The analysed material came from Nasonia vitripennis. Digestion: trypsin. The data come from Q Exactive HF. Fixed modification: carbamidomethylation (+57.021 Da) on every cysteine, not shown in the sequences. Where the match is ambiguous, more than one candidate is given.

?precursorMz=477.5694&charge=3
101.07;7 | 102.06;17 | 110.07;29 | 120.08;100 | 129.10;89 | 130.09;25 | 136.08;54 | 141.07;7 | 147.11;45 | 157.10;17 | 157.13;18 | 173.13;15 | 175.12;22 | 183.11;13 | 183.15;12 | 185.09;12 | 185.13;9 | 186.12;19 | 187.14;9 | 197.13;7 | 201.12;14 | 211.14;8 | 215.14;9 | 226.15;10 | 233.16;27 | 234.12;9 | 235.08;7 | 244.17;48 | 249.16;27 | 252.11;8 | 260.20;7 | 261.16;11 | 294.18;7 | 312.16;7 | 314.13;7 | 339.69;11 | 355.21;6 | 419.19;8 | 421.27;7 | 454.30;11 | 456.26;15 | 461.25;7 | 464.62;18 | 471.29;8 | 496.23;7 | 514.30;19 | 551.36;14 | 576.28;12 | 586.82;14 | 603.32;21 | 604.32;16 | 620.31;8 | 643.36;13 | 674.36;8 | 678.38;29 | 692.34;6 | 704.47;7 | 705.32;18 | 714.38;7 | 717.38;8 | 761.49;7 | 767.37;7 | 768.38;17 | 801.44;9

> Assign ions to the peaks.
102.06: E immonium; 110.07: H immonium; 120.08: F immonium; 129.10: y1-H2O; 130.09: y1-NH3; 147.11: y1; 157.10: a2; 185.09: b2; 201.12: y2-NH3; 314.13: b3; 355.21: y3; 456.26: y4; 603.32: y5; 674.36: y6

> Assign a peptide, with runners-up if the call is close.
SPESIENAFTHAK (very strong, 99%)

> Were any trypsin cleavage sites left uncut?
No.

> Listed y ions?
y1, y3, y4, y5 and y6.

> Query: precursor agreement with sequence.
With a calculated m/z of 477.5685, the error comes to +1.8 ppm.

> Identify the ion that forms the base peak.
m/z 120.08 is assigned as F immonium, that is, the immonium ion of phenylalanine.